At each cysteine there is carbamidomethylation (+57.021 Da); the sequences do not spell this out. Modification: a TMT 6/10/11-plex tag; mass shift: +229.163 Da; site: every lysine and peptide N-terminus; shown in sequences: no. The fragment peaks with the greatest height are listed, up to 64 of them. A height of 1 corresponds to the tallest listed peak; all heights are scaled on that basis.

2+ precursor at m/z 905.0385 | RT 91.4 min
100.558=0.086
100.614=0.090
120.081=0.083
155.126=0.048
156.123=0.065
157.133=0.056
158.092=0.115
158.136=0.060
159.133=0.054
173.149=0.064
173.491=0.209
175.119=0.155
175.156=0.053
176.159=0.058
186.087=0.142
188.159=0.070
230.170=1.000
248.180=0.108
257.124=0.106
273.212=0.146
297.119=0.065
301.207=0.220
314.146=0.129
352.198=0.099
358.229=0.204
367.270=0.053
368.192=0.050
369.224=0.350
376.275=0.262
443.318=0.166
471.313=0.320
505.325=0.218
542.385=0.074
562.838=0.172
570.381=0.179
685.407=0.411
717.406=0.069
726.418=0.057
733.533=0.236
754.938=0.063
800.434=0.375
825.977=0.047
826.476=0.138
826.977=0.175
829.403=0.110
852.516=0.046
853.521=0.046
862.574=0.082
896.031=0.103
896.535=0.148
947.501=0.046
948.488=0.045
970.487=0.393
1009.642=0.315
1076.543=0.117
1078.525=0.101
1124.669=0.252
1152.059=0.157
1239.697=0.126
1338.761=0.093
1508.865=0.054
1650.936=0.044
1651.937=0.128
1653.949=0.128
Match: AGLVDDFEKK (confidence 0.99)
PTMs: only the fixed ones; Theoretical neutral mass: 1808.0652 Da; Error: -1.5 ppm; Matched intensity: 56%; Backbone bonds with an ion: 9 of 9; Neutral mass: 1808.062 Da; Residues whose order the peaks leave open: none
Matched peaks: 230.170 intact tag, 685.407 b5, 800.434 b6, 471.313 b3, 1009.642 y4, 376.275 y1, 1124.669 y5, 733.533 y2, 301.207 b1, 358.229 b2, 570.381 b4, 562.838 y5++, 443.318 a3, 896.535 prec-H2O++ isotope, 273.212 a1, 1239.697 y6, 1076.543 b8, 896.031 prec-H2O++, 1338.761 y7, 120.081 F immonium, 862.574 y3, 542.385 a4, 717.406 b9++, 754.938 y9++, 1508.865 y9, 947.501 b7

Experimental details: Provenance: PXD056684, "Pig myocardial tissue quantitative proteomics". Sample source (organism): Sus scrofa domesticus. Sample conditions: strain: Large White; material: myocardial tissue. Protease used: trypsin. How were the spectra acquired? On Orbitrap Fusion, using HCD.